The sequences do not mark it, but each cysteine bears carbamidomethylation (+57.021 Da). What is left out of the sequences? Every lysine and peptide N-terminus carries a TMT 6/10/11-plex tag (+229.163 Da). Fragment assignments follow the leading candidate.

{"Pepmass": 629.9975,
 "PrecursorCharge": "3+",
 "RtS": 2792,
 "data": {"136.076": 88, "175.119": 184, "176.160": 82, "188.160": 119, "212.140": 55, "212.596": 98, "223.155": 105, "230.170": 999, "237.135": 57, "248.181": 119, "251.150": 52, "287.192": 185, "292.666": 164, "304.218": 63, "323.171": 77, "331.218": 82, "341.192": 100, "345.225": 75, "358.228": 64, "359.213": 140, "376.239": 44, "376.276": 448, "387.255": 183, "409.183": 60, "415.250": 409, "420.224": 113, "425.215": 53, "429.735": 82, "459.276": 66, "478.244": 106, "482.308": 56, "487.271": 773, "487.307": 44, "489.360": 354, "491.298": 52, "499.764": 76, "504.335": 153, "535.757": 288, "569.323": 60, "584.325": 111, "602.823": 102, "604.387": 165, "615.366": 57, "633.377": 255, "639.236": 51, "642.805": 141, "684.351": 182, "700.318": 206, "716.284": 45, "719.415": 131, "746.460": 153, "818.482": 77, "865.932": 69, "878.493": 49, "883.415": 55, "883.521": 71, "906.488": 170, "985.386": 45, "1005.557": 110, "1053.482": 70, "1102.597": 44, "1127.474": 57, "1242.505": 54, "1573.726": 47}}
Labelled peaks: y(1) +K = 376.28, y(2) +L = 489.36, y(3) +D = 604.39, y(4) +D = 719.42, y(5) +V = 818.48, y(8)^2 +RDD = 602.82, b(1) +G = 287.19, b(2) +Q = 415.25, b(4) +PG = 569.32, b(5) +D = 684.35, b(7)^2 +RD = 478.24, b(8)^2 +D = 535.76, b(10)^2 +VD = 642.81, b(11)^2 +D = 700.32, b(8)-NH3 = 1053.48, a(2) = 387.26, whole tag = 230.17
Suggested sequence: GQPGDRDDVDDLK, 0.99
Mods: only the fixed ones
Chemical formula: C73[13C]8H132N20[15N]2O29
Calculated monoisotopic mass: 1886.9740 Da
Precursor mass error: -1.7 ppm
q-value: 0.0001
Protein match: Nucleoprotein TPR (Tpr, F6ZDS4)
Taxon: Mus musculus
Residues the ladder does not order: P3-G4, R6-D7

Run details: The analysed material came from Mus musculus. Recorded for this sample: material: liver. For digestion, trypsin was used. Measured on Q Exactive HF.